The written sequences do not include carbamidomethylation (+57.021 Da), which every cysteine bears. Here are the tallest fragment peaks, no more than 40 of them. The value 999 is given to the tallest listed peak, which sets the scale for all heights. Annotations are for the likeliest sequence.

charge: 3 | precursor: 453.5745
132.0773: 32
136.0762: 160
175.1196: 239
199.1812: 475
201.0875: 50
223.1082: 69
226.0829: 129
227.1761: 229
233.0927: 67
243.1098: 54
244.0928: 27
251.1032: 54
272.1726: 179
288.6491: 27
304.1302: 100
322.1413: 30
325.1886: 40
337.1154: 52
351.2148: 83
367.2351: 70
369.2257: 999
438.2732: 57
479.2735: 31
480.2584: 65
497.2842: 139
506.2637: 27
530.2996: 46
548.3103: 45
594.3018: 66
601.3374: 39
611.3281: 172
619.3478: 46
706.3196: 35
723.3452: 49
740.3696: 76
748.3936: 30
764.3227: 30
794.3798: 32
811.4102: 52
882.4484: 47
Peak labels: 369.23 [y3] | 199.18 [a2] | 175.12 [y1] | 227.18 [b2] | 272.17 [y2] | 611.33 [y5] | 136.08 [Y immonium] | 497.28 [y4] | 226.08 [int EN-H2O] | 304.13 [int YSA-H2O] | 351.21 [y3-H2O] | 740.37 [y6] | 223.11 [int YS-CO] | 233.09 [int YS-H2O] | 594.30 [y5-NH3] | 480.26 [y4-NH3] | 243.11 [int NQ] | 251.10 [int YS] | 811.41 [y7] | 201.09 [int AE] | 723.35 [y6-NH3] | 882.45 [y8] | 619.35 [b6] | 530.30 [b5-H2O] | 548.31 [b5] | 601.34 [b6-H2O] | 794.38 [y7-NH3] | 479.27 [y4-H2O] | 322.14 [int YSA] | 748.39 [b7] | 244.09 [int EN]
Top hit: LLYSAAENQPPR
Posterior probability: 99%
Theoretical neutral mass: 1357.6990 Da
Protein: Chondroitin sulfate synthase 3 (CHSY3, Q70JA7)
Protein positions: 473-484
Organism: Homo sapiens

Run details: Sample organism: Homo sapiens. Digestion protease: trypsin. Acquired with HCD fragmentation.